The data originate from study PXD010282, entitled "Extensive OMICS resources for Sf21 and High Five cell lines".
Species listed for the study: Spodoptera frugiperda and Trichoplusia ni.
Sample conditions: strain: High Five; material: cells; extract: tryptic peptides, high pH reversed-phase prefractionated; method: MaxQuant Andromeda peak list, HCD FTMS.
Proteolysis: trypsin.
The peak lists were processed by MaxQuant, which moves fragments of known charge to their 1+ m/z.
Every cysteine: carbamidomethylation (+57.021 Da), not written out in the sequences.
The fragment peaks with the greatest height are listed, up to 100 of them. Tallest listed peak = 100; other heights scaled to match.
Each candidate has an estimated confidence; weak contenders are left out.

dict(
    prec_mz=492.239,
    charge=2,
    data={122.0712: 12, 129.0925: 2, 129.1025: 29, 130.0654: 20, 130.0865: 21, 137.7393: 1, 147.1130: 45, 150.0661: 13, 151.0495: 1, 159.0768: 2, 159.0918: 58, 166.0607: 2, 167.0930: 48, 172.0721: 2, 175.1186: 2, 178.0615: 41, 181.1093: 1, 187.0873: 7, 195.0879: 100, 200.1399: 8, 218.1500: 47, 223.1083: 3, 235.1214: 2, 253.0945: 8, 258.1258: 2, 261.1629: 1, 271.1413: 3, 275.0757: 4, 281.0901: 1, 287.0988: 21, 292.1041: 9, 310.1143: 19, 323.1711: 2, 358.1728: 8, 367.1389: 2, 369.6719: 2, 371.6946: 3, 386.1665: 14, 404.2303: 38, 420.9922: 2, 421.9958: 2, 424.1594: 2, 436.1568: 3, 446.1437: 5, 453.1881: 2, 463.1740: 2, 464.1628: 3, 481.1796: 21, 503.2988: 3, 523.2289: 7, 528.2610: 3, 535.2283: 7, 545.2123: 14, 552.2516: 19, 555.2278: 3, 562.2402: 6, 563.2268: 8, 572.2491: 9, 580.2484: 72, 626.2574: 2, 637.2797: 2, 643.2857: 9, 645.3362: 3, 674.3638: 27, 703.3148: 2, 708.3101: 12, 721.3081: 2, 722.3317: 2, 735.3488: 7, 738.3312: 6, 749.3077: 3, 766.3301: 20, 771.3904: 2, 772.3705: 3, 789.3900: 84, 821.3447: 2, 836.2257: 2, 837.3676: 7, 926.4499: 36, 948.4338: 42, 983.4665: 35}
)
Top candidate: GHDGNVWAK
Probability: 99%
Modifications: none; Elemental formula: C43H62N14O13; Specificity: one end was not made by the enzyme; Stretches of unproven order: none
Fragment annotation: y1+ at 147.1130, y2+ at 218.1500, y3+ at 404.2303, y4+ at 503.2988, y6+ at 674.3638, y7+ at 789.3900, y8+ at 926.4499, b2+ at 195.0879, b3+ at 310.1143, b4+ at 367.1389, b5+ at 481.1796, b6+ at 580.2484, b7+ at 766.3301, b8+ at 837.3676, y1-H2O+ at 129.1025, y1-NH3+ at 130.0865, y2-H2O+ at 200.1399, y7-NH3+ at 772.3705, b3-H2O+ at 292.1041, b5-H2O+ at 463.1740, b6-H2O+ at 562.2402, b6-NH3+ at 563.2268, b7-NH3+ at 749.3077, a2+ at 167.0930, a5+ at 453.1881, a6+ at 552.2516, a7+ at 738.3312, prec+ at 983.4665, int. GN at 172.0721, int. HD at 253.0945, int. WA at 258.1258, int. GNV at 271.1413, int. DGN at 287.0988, int. DGNV at 386.1665, int. HDGN at 424.1594, W immonium at 159.0918